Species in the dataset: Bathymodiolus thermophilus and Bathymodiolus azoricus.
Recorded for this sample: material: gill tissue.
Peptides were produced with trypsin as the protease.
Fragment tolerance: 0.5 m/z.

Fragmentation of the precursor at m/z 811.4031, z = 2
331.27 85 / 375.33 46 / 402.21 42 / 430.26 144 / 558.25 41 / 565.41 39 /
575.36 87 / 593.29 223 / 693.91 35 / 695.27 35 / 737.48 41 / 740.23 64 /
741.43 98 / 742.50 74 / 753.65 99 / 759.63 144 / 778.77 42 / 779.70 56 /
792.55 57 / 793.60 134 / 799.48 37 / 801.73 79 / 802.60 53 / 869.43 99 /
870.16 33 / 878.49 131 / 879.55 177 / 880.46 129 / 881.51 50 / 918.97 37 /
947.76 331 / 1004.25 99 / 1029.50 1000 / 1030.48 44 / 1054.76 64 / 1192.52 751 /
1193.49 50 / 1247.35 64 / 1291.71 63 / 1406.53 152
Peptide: SQDVYPSEELVLDK [highly likely, 90%]
Modified residues: none
Share of listed intensity explained: 57%
Bond coverage: 5 of 13
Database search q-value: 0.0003
Order taken from the database: S1-Q2, P6-V11, L12-K14
Identified fragments: {"331.27": "b(3)", "375.33": "y(3)", "402.21": "a(4)", "430.26": "b(4)", "565.41": "a(5)", "575.36": "b(5)-H2O", "593.29": "b(5)", "878.49": "a(8)", "1029.50": "y(9)", "1030.48": "y(9) 13C", "1192.52": "y(10)", "1193.49": "y(10) 13C", "1291.71": "y(11)", "1406.53": "y(12)"}